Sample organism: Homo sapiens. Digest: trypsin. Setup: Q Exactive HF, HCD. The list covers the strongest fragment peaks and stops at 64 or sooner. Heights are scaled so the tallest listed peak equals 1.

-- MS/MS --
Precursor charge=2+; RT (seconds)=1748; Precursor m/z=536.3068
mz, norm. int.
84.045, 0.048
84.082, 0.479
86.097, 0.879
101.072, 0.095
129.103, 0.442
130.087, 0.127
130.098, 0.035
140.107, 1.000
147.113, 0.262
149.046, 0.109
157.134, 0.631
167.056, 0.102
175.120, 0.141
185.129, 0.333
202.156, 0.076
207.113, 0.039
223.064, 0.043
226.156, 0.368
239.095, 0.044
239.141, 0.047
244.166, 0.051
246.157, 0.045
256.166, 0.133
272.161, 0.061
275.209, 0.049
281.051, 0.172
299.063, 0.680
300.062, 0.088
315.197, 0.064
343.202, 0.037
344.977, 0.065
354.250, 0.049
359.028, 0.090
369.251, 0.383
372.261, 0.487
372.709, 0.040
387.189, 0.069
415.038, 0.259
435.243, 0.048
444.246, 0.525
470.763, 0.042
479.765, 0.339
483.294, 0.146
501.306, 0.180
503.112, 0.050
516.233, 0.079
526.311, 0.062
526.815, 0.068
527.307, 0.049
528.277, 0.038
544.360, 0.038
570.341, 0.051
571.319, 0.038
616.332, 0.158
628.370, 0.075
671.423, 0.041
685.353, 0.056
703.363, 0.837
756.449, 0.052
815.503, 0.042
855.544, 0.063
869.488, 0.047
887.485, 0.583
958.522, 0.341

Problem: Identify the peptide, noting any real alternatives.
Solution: LAK[+56.0262]SDEPKK
Probability: 0.90

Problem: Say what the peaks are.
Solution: immonium E-18 84.045, immonium K-17 84.082, immonium L/I 86.097, y1-18 129.103, y1-17 130.087, y1 147.113, a2 157.134, b2 185.129, int PK 226.156, int K[+56.0262]S-28 244.166, int AK[+56.0262] 256.166, int K[+56.0262]S 272.161, y2 275.209, y3-18 354.250, b3 369.251, y3 372.261, int K[+56.0262]SD 387.189, y7-18^2 435.243, y7^2 444.246, y8-18^2 470.763, y8^2 479.765, y4-18 483.294, y4 501.306, int K[+56.0262]SDE 516.233, parent-18^2 527.307, y5 616.332, y6-18 685.353, y6 703.363, y7 887.485, y8 958.522

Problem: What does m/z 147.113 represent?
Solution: m/z 147.113 is y1: the last residue (K), charge 1+.

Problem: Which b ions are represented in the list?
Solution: b2 and b3.